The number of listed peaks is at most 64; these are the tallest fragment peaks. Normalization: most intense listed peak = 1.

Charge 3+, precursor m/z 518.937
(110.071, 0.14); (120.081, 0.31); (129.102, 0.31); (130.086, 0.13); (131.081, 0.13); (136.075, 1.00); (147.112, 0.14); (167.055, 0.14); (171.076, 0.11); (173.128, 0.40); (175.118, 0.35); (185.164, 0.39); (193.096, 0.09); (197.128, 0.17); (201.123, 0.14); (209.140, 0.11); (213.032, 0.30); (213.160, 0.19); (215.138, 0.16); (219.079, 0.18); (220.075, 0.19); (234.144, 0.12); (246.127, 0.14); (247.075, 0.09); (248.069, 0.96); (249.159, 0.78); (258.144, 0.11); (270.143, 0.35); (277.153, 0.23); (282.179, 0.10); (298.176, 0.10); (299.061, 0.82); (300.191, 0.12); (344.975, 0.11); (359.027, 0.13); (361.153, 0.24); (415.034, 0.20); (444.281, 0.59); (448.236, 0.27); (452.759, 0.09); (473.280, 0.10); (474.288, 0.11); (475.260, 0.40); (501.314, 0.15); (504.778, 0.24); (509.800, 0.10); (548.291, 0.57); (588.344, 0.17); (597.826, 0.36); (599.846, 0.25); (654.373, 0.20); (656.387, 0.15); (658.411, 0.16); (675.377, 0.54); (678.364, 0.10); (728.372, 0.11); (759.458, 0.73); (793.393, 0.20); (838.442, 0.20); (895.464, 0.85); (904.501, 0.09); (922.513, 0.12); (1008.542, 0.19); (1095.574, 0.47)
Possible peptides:
1) SC[+57.0215]LVSLGYSIGKDR (very strong)
Chemical formula: C66H111N19O22S
Theoretical neutral mass: 1553.7872 Da
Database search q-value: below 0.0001
Annotation:
(110.071, 0.14) [?]; (120.081, 0.31) [?]; (129.102, 0.31) [?]; (130.086, 0.13) [?]; (131.081, 0.13) [?]; (136.075, 1.00) [immonium Y]; (147.112, 0.14) [?]; (167.055, 0.14) [?]; (171.076, 0.11) [?]; (173.128, 0.40) [SL-CO internal]; (175.118, 0.35) [y1]; (185.164, 0.39) [LV-CO internal]; (193.096, 0.09) [?]; (197.128, 0.17) [?]; (201.123, 0.14) [SL internal]; (209.140, 0.11) [?]; (213.032, 0.30) [?]; (213.160, 0.19) [LV internal]; (215.138, 0.16) [?]; (219.079, 0.18) [?]; (220.075, 0.19) [a2]; (234.144, 0.12) [?]; (246.127, 0.14) [?]; (247.075, 0.09) [?]; (248.069, 0.96) [b2]; (249.159, 0.78) [?]; (258.144, 0.11) [SLG internal]; (270.143, 0.35) [?]; (277.153, 0.23) [?]; (282.179, 0.10) [LVS-H2O internal]; (298.176, 0.10) [?]; (299.061, 0.82) [?]; (300.191, 0.12) [LVS internal]; (344.975, 0.11) [?]; (359.027, 0.13) [?]; (361.153, 0.24) [b3]; (415.034, 0.20) [?]; (444.281, 0.59) [?]; (448.236, 0.27) [y8^2+]; (452.759, 0.09) [?]; (473.280, 0.10) [?]; (474.288, 0.11) [?]; (475.260, 0.40) [y4]; (501.314, 0.15) [?]; (504.778, 0.24) [y9^2+]; (509.800, 0.10) [?]; (548.291, 0.57) [y10^2+]; (588.344, 0.17) [y5]; (597.826, 0.36) [y11^2+]; (599.846, 0.25) [?]; (654.373, 0.20) [y12^2+]; (656.387, 0.15) [?]; (658.411, 0.16) [?]; (675.377, 0.54) [y6]; (678.364, 0.10) [?]; (728.372, 0.11) [?]; (759.458, 0.73) [?]; (793.393, 0.20) [?]; (838.442, 0.20) [y7]; (895.464, 0.85) [y8]; (904.501, 0.09) [?]; (922.513, 0.12) [?]; (1008.542, 0.19) [y9]; (1095.574, 0.47) [y10]

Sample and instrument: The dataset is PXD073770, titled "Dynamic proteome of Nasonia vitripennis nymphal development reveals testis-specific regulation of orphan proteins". The sample was sourced from Nasonia vitripennis. Proteins were subjected to digestion with trypsin. Run on Q Exactive HF.